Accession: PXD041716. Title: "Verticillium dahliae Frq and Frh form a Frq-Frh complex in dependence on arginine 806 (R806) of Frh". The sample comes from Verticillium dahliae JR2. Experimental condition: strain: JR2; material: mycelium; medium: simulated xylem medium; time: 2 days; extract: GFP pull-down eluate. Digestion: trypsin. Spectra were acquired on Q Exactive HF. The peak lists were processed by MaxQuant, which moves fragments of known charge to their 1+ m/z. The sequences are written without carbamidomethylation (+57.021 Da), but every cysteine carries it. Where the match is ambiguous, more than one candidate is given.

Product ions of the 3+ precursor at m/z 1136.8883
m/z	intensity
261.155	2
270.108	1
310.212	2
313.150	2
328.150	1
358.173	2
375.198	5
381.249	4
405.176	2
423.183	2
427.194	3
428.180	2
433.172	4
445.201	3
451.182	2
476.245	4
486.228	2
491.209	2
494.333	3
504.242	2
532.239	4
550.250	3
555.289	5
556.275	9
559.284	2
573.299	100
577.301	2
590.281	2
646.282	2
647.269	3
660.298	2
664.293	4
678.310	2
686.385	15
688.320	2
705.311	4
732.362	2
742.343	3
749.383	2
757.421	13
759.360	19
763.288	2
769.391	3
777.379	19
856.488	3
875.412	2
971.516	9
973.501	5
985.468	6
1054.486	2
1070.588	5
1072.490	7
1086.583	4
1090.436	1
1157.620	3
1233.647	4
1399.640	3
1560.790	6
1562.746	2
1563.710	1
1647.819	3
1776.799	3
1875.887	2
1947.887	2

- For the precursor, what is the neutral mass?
  First m/z − 1.00728, then × 3: 3407.643 Da.

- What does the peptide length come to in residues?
  31 residues long.

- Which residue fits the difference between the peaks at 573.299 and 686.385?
  A gap of 113.086 fits leucine or isoleucine (L/I), residue mass 113.084.

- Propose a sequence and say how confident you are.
  EASYVNIPVIALCDTDSPTEYVDVAIPTNNK
Conf.: secure, 99%

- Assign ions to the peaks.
  261.155 is y2, 375.198 is y3, 476.245 is y4, 573.299 is y5, 686.385 is y6, 757.421 is y7, 856.488 is y8, 971.516 is y9, 1070.588 is y10, 1233.647 is y11, 1560.790 is y14, 1647.819 is y15, 451.182 is b4, 550.250 is b5, 664.293 is b6, 777.379 is b7, 973.501 is b9, 1086.583 is b10, 1157.620 is b11, 358.173 is y3-NH3, 555.289 is y5-H2O, 556.275 is y5-NH3, 270.108 is b3-H2O, 433.172 is b4-H2O, 532.239 is b5-H2O, 646.282 is b6-H2O, 647.269 is b6-NH3, 759.360 is b7-H2O, 749.383 is a7, 310.212 is internal IPV, 313.150 is internal PTN, 328.150 is internal PTE, 381.249 is internal PVIA, 427.194 is internal PTNN, 494.333 is internal PVIAL, 590.281 is internal PTEYV, 705.311 is internal PTEYVD

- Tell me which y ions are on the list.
  y2, y3, y4, y5, y6, y7, y8, y9, y10, y11, y14 and y15.